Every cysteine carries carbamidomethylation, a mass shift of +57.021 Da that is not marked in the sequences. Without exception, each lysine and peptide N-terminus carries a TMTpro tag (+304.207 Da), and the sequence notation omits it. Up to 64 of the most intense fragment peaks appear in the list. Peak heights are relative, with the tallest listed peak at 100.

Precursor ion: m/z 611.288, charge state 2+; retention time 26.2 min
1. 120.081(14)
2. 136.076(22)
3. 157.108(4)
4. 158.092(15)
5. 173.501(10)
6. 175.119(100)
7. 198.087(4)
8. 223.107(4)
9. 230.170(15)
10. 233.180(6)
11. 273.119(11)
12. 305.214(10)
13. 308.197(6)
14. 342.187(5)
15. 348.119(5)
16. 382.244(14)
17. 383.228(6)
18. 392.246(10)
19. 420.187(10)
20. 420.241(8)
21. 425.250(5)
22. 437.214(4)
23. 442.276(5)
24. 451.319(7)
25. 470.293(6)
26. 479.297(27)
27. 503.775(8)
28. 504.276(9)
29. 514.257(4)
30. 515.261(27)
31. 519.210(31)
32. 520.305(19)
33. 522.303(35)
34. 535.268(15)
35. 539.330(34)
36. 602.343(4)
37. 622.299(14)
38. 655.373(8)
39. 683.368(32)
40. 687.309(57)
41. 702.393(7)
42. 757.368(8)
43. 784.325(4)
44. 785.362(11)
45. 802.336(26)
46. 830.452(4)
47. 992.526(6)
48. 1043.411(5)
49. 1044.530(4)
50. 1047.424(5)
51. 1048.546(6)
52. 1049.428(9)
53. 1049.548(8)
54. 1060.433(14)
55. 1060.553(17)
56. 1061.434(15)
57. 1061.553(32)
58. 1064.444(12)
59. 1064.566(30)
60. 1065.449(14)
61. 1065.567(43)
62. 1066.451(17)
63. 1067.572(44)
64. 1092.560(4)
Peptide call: DDSYFDR
Certainty: secure
Molecular formula: C47[13C]7H77N11[15N]2O19 | Theoretical neutral mass: 1220.5634 Da | Matched intensity: 35% | Bonds covered: 5 of 6 | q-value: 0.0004 | Observed mass: 1220.561 Da | Order not shown by the fragments: F5-D6
Peak identities: [(120.081, "imm(F)"), (136.076, "imm(Y)"), (157.108, "y1-H2O"), (158.092, "y1-NH3"), (175.119, "y1"), (273.119, "y2-NH3"), (305.214, "whole tag"), (392.246, "a1"), (420.187, "y3-NH3"), (420.241, "b1"), (437.214, "y3"), (535.268, "b2"), (622.299, "b3"), (687.309, "y5"), (757.368, "a4"), (784.325, "y6-H2O"), (785.362, "b4"), (802.336, "y6")]

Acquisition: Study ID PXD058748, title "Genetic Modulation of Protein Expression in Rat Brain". Sampled organism(s): Rattus norvegicus. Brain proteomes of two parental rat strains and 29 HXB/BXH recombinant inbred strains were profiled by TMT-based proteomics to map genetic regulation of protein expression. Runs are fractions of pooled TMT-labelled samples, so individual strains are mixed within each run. Sample conditions: material: whole brain. Protein cleavage by trypsin. Instrument: Orbitrap Fusion; fragmentation: HCD.